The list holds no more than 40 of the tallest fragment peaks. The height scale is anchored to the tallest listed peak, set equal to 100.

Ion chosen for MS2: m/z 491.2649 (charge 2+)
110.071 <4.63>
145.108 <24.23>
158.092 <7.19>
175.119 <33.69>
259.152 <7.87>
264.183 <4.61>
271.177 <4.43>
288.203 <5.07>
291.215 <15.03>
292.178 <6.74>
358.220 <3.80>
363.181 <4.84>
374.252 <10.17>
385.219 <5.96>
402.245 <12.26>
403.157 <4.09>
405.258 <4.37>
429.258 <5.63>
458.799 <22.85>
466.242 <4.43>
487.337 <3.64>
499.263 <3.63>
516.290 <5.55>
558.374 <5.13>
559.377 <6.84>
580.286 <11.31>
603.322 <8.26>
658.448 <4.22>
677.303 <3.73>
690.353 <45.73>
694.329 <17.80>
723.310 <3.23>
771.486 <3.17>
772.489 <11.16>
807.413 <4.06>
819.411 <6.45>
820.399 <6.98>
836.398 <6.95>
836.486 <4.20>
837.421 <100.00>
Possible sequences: {"(itraq4)-FSSNNLR": "moderate", "(itraq4)-FSSNLNR": "very weak"}
Observed mass: 980.515 Da
Ions assigned (top candidate):
110.071 <4.63> (?)
145.108 <24.23> (cleaved tag)
158.092 <7.19> (y1-NH3+)
175.119 <33.69> (y1+)
259.152 <7.87> (?)
264.183 <4.61> (a1+)
271.177 <4.43> (y2-NH3+)
288.203 <5.07> (y2+)
291.215 <15.03> (?)
292.178 <6.74> (b1+)
358.220 <3.80> (?)
363.181 <4.84> (?)
374.252 <10.17> (?)
385.219 <5.96> (y3-NH3+)
402.245 <12.26> (y3+)
403.157 <4.09> (int. SSNN)
405.258 <4.37> (?)
429.258 <5.63> (?)
458.799 <22.85> (?)
466.242 <4.43> (b3+)
487.337 <3.64> (?)
499.263 <3.63> (y4-NH3+)
516.290 <5.55> (y4+)
558.374 <5.13> (?)
559.377 <6.84> (?)
580.286 <11.31> (b4+)
603.322 <8.26> (y5+)
658.448 <4.22> (?)
677.303 <3.73> (b5-NH3+)
690.353 <45.73> (y6+)
694.329 <17.80> (b5+)
723.310 <3.23> (?)
771.486 <3.17> (?)
772.489 <11.16> (?)
807.413 <4.06> (b6+)
819.411 <6.45> (?)
820.399 <6.98> (?)
836.398 <6.95> (?)
836.486 <4.20> (?)
837.421 <100.00> (?)

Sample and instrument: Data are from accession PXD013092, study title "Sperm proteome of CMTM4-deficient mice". Sample from Mus musculus. The sample: material: sperm; itraq mix: Cmtm4 knockout and wild type. The protease here was trypsin. MS instrument: Q Exactive.